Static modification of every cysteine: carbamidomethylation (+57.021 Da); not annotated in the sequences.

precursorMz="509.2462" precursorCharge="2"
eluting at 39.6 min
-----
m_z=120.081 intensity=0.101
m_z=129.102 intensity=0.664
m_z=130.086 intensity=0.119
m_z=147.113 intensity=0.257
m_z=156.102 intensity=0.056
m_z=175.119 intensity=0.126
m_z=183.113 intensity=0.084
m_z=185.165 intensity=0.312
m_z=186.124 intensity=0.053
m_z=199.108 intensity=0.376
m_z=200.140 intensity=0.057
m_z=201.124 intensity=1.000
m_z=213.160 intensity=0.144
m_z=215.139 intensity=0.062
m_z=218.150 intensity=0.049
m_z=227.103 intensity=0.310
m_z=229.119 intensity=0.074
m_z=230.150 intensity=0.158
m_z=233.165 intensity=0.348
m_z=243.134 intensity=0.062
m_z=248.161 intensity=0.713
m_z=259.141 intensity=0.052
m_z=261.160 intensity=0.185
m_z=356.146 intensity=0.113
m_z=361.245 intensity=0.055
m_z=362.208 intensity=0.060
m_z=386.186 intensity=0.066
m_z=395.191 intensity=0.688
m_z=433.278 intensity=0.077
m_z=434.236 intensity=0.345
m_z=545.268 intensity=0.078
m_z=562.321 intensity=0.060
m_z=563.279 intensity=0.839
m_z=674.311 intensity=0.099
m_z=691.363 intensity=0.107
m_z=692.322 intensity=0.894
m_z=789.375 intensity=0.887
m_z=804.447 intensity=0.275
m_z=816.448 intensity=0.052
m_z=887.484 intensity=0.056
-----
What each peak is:
175.119 y1
199.108 internal PE-CO
201.124 a2
227.103 internal PE
229.119 b2
259.141 y2-NH3
356.146 internal PEE
386.186 y7-H2O++
395.191 y7++
434.236 y4
545.268 y5-H2O
563.279 y5
674.311 y6-H2O
692.322 y6
789.375 y7
Assignment: DIPEESATR, probability 0.99
Formula: C41H68N12O18; Mass error: +0.4 ppm; Matched intensity: 59%; Bonds covered: 5 of 8; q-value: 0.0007; Protein: MORN repeat protein (HMPREF0397_0542, D5RBF7); Protein's organism: Fusobacterium nucleatum; Order taken from the database: D1-I2, S6-T8

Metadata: Organism of origin: Fusobacterium nucleatum subsp. nucleatum ATCC 23726. Protease for the digest: trypsin. The instrument was Orbitrap Fusion, and the fragmentation method was HCD.